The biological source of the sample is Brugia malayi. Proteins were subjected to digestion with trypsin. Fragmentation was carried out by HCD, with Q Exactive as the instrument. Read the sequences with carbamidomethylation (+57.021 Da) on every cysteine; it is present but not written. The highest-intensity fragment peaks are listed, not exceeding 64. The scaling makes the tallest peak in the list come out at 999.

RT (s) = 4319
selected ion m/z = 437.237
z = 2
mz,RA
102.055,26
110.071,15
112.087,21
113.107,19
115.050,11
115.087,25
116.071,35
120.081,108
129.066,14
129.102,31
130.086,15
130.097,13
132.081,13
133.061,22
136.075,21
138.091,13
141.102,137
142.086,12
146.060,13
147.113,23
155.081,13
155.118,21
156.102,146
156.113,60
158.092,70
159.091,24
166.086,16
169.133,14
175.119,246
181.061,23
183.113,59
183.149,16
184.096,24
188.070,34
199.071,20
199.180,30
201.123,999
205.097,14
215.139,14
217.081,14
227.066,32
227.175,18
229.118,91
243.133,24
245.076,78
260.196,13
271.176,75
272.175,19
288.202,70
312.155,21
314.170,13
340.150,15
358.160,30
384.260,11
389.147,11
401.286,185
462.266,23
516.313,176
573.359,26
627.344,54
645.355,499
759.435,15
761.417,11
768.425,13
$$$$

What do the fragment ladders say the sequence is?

The precursor ion at m/z 437.237 carries charge 2+, so its neutral mass is 872.459 Da.

Stepping through the y ions from the C-terminus, beginning from water plus a proton (19.018):
y1 175.119: +156.101 = R
y2 288.202: +113.083 = L/I
y3 401.286: +113.084 = L/I
y4 516.313: +115.027 = D
y5 645.355: +129.042 = E
Taking the last y ion from MH+ leaves 228.11 = possibly D + L/I, or E + V, or M + P (order not shown)

Stepping through the b ions from the N-terminus, beginning from a proton (1.007):
b2 229.118: +228.111 = possibly D + L/I, or E + V, or M + P (order not shown)
b3 358.160: +129.042 = E

So far the sequence reads [228.111]EDLLR, with masses in place of the unread parts. Each L may be isoleucine.

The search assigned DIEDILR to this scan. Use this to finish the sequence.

228.111: DI, 228.111 by calculation
Peptide mass: 872.460 Da (calculated).

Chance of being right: 0.99
Matched peaks:
mz,ion
102.055,immonium E
112.087,immonium R-17
158.092,y1-17
175.119,y1
199.180,internal IL-28
201.123,a2
215.139,internal IE-28
217.081,internal ED-28
227.066,internal ED-18
227.175,internal IL
229.118,b2
243.133,internal IE
245.076,internal ED
271.176,y2-17
288.202,y2
340.150,b3-18
358.160,b3
384.260,y3-17
401.286,y3
516.313,y4
627.344,y5-18
645.355,y5